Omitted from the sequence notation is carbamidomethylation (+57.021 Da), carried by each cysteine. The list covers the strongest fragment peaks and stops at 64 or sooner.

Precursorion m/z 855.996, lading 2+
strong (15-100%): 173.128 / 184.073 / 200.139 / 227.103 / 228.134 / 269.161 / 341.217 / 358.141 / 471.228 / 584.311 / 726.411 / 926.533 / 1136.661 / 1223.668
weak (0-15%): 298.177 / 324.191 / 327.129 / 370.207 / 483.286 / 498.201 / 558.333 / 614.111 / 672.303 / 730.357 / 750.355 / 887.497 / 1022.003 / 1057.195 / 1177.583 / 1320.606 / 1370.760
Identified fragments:
| m/z | ion |
|---|---|
| 200.139 | a2 |
| 228.134 | b2 |
| 269.161 | y2 |
| 298.177 | SPI internal |
| 324.191 | b3-NH3 |
| 341.217 | b3 |
| 370.207 | y3 |
| 483.286 | y4 |
| 726.411 | y7 |
| 926.533 | y9 |
| 1136.661 | y11 |
| 1370.760 | y13 |
Putative peptide: NLLFSPISISGVLTHL
Confidence: 99%
PTMs: none; Calculated mass: 1709.9716 Da; Backbone bonds with an ion: 8 of 15; Precursor neutral mass: 1709.977 Da; Order not fixed by the main ion series: N1-L2, F4-S5, P6-I7, S8-I9, S10-V12, H15-L16

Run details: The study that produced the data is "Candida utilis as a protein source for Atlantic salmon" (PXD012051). organism=Salmo salar. Recorded for this sample: material: blood plasma. The digesting enzyme was trypsin. Instrument: Q Exactive.